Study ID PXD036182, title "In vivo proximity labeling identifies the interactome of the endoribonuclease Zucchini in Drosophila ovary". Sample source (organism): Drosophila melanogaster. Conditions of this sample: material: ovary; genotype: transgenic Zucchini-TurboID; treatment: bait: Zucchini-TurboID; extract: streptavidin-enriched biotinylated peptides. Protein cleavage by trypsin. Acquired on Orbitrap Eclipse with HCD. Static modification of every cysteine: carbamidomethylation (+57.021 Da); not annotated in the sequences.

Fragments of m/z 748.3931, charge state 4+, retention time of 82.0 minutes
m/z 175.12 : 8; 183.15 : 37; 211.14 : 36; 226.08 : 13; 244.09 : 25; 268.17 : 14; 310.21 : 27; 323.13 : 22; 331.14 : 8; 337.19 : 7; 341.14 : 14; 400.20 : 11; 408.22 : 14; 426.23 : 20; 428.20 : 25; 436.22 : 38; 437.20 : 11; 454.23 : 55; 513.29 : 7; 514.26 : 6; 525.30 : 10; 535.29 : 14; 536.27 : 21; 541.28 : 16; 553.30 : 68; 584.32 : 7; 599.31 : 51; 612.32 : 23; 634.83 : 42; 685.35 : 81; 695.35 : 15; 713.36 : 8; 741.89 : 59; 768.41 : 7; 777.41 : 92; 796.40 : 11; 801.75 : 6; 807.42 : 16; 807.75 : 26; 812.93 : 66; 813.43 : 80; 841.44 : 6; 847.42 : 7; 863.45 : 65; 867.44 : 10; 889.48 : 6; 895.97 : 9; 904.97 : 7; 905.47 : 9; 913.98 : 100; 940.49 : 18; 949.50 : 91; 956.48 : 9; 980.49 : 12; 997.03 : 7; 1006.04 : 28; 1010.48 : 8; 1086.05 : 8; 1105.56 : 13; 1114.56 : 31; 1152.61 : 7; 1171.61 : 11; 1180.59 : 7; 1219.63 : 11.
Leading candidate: ENPLVPLGCLATTAALTAGLYNFRTGNR (near certain, 99%)
Modified residues: only the fixed ones | Molecular formula: C131H212N38O40S | Calculated monoisotopic mass: 2989.5444 Da | Mass error: -0.4 ppm | Explained intensity: 88% | Source protein: RE16337p (Dmel\CG9921, Q9VXH4) | Protein positions: 42-69 | Residues whose order the peaks leave open: E1-N2, P6-L7, G19-L20, Y21-N27
Fragment assignments:
175.12 → y1
183.15 → internal-PL-CO
211.14 → internal-PL
226.08 → b2-H2O
244.09 → b2
268.17 → internal-PLG
310.21 → internal-PLV
323.13 → b3-H2O
331.14 → internal-LGC
341.14 → b3
426.23 → a4
428.20 → internal-PLGC
436.22 → b4-H2O
437.20 → b4-NH3
454.23 → b4
514.26 → y8++
525.30 → a5
535.29 → b5-H2O
536.27 → b5-NH3
541.28 → internal-PLGCL
553.30 → b5
599.31 → y10++
612.32 → internal-PLGCLA
634.83 → y11++
685.35 → y12++
741.89 → y13++
768.41 → y14-H2O++
777.41 → y14++
812.93 → y15++
813.43 → y23+++
847.42 → y7-NH3
863.45 → y16++
904.97 → y17-H2O++
905.47 → y17-H2O++ isotope
913.98 → y17++
940.49 → y18-H2O++
949.50 → y18++
980.49 → b9
997.03 → y19-H2O++
1006.04 → y19++
1010.48 → y8-NH3
1086.05 → y20++
1105.56 → y21-H2O++
1114.56 → y21++
1180.59 → y10-NH3
1219.63 → y23++